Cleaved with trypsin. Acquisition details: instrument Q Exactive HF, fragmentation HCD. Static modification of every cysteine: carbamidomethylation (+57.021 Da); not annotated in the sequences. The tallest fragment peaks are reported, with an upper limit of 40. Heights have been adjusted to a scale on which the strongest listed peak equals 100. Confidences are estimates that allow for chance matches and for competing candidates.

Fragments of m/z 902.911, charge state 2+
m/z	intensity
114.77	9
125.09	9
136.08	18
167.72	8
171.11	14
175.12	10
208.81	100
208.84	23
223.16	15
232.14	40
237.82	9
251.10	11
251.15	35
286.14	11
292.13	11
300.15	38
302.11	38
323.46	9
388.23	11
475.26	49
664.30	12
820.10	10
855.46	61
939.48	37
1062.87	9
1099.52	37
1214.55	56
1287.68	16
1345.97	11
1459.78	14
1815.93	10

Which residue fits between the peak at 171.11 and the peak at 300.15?
Spacing 129.04 -> glutamate (E), residue mass 129.04.

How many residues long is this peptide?
Peptide length = 16 residues.

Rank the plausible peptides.
IGEYQDCSYTISGVGR
Confidence: 99%

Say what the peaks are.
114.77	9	?
125.09	9	?
136.08	18	immonium Y
167.72	8	?
171.11	14	b2
175.12	10	y1
208.81	100	?
208.84	23	?
223.16	15	?
232.14	40	y2
237.82	9	?
251.10	11	SY internal
251.15	35	?
286.14	11	?
292.13	11	YQ internal
300.15	38	b3
302.11	38	?
323.46	9	?
388.23	11	y4
475.26	49	y5
664.30	12	?
820.10	10	?
855.46	61	?
939.48	37	y9
1062.87	9	?
1099.52	37	y10
1214.55	56	y11
1287.68	16	?
1345.97	11	?
1459.78	14	?
1815.93	10	?